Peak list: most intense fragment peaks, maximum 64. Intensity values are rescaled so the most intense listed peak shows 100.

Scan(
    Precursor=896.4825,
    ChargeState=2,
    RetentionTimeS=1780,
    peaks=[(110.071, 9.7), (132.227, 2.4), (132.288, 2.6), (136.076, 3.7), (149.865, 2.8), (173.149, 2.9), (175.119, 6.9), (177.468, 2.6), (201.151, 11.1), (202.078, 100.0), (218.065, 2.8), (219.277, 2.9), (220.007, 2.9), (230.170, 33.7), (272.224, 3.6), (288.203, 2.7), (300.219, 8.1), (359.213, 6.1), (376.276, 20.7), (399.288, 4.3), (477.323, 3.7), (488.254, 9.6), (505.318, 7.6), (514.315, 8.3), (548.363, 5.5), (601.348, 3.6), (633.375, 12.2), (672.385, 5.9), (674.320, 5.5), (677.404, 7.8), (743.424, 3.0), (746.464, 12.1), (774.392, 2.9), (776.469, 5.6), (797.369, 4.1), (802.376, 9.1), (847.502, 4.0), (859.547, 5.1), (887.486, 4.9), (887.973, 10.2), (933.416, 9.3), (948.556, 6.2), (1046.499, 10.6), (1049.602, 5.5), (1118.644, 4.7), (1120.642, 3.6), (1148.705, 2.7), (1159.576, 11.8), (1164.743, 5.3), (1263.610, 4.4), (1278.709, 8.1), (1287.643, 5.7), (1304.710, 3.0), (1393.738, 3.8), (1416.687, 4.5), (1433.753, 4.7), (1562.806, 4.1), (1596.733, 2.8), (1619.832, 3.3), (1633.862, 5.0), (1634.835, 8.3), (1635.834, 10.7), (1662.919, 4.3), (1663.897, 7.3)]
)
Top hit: [TMT6plex]-EEGEQMLIQEK[TMT6plex] (firm)
Elemental formula: C71[13C]8H132N16[15N]2O26S; Precursor error: +0.8 ppm; From protein: Polyphosphate kinase 2 family protein (EU348_05230, A0A411DJS9); Neutral mass: 1790.950 Da
Assignments:
whole tag 230.170
b1 359.213
y1 376.276
b2 488.254
y2 505.318
y3 633.375
b4 674.320
y4 746.464
b5 802.376
y5 859.547
p-H2O(2+) 887.486
p-NH3(2+) 887.973
b6 933.416
b7 1046.499
y7 1118.644
b8 1159.576
b9 1287.643
y9 1304.710
b10 1416.687
y10 1433.753

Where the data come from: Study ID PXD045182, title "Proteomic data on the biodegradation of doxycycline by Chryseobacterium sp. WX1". The sample derives from Chryseobacterium sp. P567. Recorded for this sample: strain: WX1; material: cells; time: 24 h; medium: doxycycline degradation medium. Digest: trypsin. Fragmentation: HCD; instrument: Orbitrap Exploris 480.